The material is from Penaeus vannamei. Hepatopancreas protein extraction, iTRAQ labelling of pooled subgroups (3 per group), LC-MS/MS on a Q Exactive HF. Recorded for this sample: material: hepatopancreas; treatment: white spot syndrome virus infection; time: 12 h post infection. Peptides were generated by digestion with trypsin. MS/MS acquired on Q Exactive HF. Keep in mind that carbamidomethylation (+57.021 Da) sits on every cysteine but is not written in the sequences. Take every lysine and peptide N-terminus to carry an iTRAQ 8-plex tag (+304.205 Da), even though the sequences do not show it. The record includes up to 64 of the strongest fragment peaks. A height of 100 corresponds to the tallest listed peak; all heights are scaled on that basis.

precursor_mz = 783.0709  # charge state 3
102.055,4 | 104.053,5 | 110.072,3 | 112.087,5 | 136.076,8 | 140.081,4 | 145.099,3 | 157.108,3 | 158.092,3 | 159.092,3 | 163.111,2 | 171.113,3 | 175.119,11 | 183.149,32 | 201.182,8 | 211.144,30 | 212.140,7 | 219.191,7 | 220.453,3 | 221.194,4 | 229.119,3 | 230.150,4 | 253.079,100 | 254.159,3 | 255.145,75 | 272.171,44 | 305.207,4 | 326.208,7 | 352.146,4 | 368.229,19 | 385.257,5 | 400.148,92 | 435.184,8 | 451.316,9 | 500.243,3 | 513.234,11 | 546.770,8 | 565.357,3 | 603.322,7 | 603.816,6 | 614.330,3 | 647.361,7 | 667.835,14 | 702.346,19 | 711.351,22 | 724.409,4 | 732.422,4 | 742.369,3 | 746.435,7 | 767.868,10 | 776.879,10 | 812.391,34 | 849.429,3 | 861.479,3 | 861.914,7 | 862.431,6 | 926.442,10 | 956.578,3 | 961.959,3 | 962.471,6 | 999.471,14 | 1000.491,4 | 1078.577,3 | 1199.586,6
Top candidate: RGVDECAIESMAVEAVPIP, probability 0.99
Monoisotopic mass: 2346.1866 Da
Error: +1.8 ppm
Share of listed intensity explained: 26%
Cleavages seen: 12 of 18
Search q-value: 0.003
Neutral mass: 2346.191 Da
Peaks accounted for:
ion	m/z
imm(E)	102.06
imm(M)	104.05
imm(R-NH3)	112.09
y2-H2O	211.14
y3	326.21
b7²⁺	546.77
b8²⁺	603.32
b9²⁺	667.84
b10-H2O²⁺	702.35
b10²⁺	711.35
b4	732.42
b11-H2O²⁺	767.87
b11²⁺	776.88
b12²⁺	812.39
b5	861.48
b13²⁺	861.91
b14²⁺	926.44
b15²⁺	961.96